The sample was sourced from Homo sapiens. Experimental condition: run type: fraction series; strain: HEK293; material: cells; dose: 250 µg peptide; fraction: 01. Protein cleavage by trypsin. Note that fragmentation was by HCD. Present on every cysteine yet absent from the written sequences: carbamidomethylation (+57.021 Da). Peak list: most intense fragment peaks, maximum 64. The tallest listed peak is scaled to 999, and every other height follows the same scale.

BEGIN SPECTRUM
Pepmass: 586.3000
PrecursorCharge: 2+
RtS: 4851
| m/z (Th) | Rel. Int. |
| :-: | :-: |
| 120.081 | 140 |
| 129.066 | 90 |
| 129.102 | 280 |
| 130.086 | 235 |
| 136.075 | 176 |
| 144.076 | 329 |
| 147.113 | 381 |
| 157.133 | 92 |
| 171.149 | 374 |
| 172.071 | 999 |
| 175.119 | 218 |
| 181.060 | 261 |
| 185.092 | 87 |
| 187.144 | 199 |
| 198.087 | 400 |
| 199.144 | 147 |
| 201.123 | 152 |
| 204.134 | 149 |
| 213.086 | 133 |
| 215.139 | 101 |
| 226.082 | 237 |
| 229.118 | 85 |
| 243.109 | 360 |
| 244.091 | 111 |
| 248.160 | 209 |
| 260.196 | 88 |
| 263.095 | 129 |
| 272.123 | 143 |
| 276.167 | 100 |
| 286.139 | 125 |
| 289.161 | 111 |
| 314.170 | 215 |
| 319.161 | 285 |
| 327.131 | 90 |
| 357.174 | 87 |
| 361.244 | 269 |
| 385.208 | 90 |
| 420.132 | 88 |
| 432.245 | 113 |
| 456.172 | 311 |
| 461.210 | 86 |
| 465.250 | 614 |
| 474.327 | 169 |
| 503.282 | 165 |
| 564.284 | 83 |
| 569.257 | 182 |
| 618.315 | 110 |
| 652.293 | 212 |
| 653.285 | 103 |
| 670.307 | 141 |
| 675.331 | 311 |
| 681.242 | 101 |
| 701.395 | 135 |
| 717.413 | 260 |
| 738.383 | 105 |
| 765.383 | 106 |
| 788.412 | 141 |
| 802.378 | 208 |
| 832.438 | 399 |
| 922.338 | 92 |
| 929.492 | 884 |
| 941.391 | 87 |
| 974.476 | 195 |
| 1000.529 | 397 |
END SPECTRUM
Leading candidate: [Carbamyl]-QAPDNEITIK 99%
Mods: carbamylation on the N-terminus; Formula: C49H82N14O19; Error: -2.2 ppm; Share of listed intensity explained: 55%; From protein: Cell growth-regulating nucleolar protein (LYAR, Q9NX58); Species: Homo sapiens; Observed mass: 1170.585 Da
Fragment matches:
147.113	y1 +K
260.196	y2 +I
361.244	y3 +T
474.327	y4 +I
717.413	y6 +NE
832.438	y7 +D
929.492	y8 +P
465.250	y8^2+
1000.529	y9 +A
172.071	b1 +[Carbamyl]-Q
243.109	b2 +A
129.102	y1-H2O
130.086	y1-NH3
226.082	b2-NH3
681.242	b6-NH3
144.076	a1
185.092	internal-PD-CO
187.144	internal-IT-CO
213.086	internal-PD
215.139	internal-IT
244.091	internal-NE
327.131	internal-PDN
357.174	internal-NEI
456.172	internal-PDNE
569.257	internal-PDNEI
670.307	internal-PDNEIT